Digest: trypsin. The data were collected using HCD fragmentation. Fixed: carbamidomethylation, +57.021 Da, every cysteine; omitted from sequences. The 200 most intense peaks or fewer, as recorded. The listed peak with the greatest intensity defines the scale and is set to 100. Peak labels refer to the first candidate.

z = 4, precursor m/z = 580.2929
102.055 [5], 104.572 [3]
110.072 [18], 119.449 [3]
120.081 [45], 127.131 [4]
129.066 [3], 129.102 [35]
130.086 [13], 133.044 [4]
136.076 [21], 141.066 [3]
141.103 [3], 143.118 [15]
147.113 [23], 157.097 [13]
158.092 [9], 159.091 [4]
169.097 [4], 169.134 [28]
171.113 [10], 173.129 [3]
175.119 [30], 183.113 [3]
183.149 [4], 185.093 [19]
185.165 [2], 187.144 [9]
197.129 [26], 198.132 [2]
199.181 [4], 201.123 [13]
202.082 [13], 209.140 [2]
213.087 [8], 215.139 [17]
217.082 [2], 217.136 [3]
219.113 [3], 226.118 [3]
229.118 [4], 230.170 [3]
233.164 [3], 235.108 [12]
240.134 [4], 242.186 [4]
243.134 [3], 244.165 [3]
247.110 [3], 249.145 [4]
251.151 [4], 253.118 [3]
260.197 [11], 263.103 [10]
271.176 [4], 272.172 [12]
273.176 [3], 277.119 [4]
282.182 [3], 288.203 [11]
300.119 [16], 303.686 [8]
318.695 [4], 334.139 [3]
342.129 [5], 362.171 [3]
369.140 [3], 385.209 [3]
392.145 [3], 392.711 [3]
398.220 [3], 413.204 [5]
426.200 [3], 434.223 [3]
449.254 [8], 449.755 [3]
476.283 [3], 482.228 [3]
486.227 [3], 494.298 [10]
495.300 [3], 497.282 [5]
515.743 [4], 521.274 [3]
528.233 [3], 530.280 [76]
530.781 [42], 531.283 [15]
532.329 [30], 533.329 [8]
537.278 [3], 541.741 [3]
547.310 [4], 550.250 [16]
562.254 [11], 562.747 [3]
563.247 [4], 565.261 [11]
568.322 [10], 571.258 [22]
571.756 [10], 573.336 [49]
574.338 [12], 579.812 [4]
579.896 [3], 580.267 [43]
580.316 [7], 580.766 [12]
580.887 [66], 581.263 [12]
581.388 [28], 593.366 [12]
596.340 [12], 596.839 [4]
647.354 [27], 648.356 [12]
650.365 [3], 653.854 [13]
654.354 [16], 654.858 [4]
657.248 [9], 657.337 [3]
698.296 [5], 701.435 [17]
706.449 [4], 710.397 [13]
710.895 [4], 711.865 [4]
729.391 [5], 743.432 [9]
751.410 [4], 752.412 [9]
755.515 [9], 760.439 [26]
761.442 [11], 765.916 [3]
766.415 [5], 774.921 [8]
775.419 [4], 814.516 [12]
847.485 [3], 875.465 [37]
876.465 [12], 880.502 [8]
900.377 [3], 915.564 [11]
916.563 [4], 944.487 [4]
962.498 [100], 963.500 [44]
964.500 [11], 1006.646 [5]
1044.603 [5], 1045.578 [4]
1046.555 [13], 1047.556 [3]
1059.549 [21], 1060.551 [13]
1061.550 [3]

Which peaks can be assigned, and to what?
E immonium = 102.055, F immonium = 120.081, y1-NH3 = 158.092, y1 = 175.119, b2 = 202.082, y2-NH3 = 271.176, y2 = 288.203, int(PDE) = 342.129, int(DFE) = 392.145, y4 = 476.283, y5 = 573.336, y5 iso1 = 574.338, y10++ = 596.340, y10++ iso1 = 596.839, y11++ = 653.854, y11++ iso1 = 654.354, y11++ iso2 = 654.858, b6 = 657.248, y6 = 701.435, y12++ = 710.397, y12++ iso1 = 710.895, y13-H2O++ = 765.916, y13-H2O++ iso1 = 766.415, y13++ = 774.921, y13++ iso1 = 775.419, y7 = 814.516, y8 = 915.564, y8 iso1 = 916.563, y16-H2O++ = 944.487, y9 = 1044.603

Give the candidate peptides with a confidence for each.
NSNPDEIEIDFETLKPSTLR, confident, 99%

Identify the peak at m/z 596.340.
Assignment for m/z 596.340: y10++, i.e. the last 10 residues (FETLKPSTLR), charge 2+.

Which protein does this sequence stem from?
Bromodomain-containing protein 4 (brd4, F1R5H6, Danio rerio), residues 694 to 713; the same sequence is also encoded elsewhere (other genes: 1).

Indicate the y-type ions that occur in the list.
y1, y2, y4, y5, y6, y7, y8, y9, y10, y11, y12 and y13.

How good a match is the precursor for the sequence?
The theoretical m/z is 580.2932, which gives an error of -0.5 ppm.